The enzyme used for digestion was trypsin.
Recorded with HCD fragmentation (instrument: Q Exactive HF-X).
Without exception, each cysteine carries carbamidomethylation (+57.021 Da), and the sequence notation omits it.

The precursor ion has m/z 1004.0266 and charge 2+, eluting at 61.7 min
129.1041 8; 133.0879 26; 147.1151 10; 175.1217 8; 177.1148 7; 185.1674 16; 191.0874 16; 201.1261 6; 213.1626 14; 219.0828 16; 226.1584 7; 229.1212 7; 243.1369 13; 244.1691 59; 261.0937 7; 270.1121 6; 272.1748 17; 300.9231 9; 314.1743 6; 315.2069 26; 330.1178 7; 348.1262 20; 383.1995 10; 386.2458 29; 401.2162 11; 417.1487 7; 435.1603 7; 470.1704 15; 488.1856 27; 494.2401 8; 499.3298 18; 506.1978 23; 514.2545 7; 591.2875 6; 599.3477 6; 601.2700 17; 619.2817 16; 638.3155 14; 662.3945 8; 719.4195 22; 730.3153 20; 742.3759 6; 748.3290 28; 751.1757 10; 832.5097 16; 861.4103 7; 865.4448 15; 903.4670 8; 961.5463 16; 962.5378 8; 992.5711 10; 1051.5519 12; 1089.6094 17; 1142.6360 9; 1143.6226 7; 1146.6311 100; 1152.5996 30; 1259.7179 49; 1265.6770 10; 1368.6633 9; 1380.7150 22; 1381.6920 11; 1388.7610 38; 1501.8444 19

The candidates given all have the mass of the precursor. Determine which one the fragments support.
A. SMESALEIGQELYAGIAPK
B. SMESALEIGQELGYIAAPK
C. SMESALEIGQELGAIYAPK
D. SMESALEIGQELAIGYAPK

B, SMESALEIGQELGYIAAPK. Count of matched b and y ions: 17 for A, 20 for B, 18 for C and 17 for D.

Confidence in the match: confident
Ions assigned: y1-H2O = 129.1041 | y1 = 147.1151 | a2 = 191.0874 | b2 = 219.0828 | y2-H2O = 226.1584 | internal LE = 243.1369 | y2 = 244.1691 | internal ME = 261.0937 | internal ALE = 314.1743 | y3 = 315.2069 | b3-H2O = 330.1178 | b3 = 348.1262 | y4 = 386.2458 | b4-H2O = 417.1487 | b4 = 435.1603 | b5-H2O = 488.1856 | y5 = 499.3298 | b5 = 506.1978 | a6 = 591.2875 | b6-H2O = 601.2700 | b6 = 619.2817 | y6 = 662.3945 | y7 = 719.4195 | b7-H2O = 730.3153 | b7 = 748.3290 | y8 = 832.5097 | b8 = 861.4103 | y9 = 961.5463 | y10 = 1089.6094 | y11 = 1146.6311 | y12 = 1259.7179 | y13 = 1388.7610 | y14 = 1501.8444